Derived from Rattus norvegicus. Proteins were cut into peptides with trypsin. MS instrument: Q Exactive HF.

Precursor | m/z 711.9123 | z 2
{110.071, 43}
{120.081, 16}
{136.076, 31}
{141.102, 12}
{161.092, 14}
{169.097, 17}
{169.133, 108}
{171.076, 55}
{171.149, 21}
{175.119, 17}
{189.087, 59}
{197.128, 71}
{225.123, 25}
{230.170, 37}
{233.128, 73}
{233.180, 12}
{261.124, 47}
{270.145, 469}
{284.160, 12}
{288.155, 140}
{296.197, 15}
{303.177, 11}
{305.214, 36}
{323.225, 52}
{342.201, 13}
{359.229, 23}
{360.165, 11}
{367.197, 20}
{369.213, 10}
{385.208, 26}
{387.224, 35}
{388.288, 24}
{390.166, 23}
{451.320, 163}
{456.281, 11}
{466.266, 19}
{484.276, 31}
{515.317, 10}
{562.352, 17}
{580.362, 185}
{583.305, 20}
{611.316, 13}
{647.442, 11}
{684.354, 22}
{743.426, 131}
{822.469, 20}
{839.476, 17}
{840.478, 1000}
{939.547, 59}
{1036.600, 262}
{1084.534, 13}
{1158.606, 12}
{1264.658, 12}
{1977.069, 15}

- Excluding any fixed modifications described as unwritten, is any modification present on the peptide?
  Yep: a TMTpro tag on K10.

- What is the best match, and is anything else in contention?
  STVVPVPYEK[+304.2071]
Posterior probability: 0.99
Close rivals: n/a

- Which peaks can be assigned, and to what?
  451.320 -> y1 +K[+304.2071], 580.362 -> y2 +E, 743.426 -> y3 +Y, 840.478 -> y4 +P, 939.547 -> y5 +V, 1036.600 -> y6 +P, 189.087 -> b2 +ST, 288.155 -> b3 +V, 387.224 -> b4 +V, 484.276 -> b5 +P, 562.352 -> y2-H2O, 822.469 -> y4-H2O, 171.076 -> b2-H2O, 270.145 -> b3-H2O, 369.213 -> b4-H2O, 466.266 -> b5-H2O, 161.092 -> a2, 359.229 -> a4, 456.281 -> a5, 169.133 -> int VP-CO, 197.128 -> int VP, 233.128 -> int PY-CO, 261.124 -> int PY, 296.197 -> int VVP, 390.166 -> int PYE, 136.076 -> Imm-Y, 305.214 -> intact tag

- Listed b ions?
  b2, b3, b4 and b5.

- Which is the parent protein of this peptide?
  General transcription factor II-I (Gtf2i, Q5U2Y1), residues 131 to 140.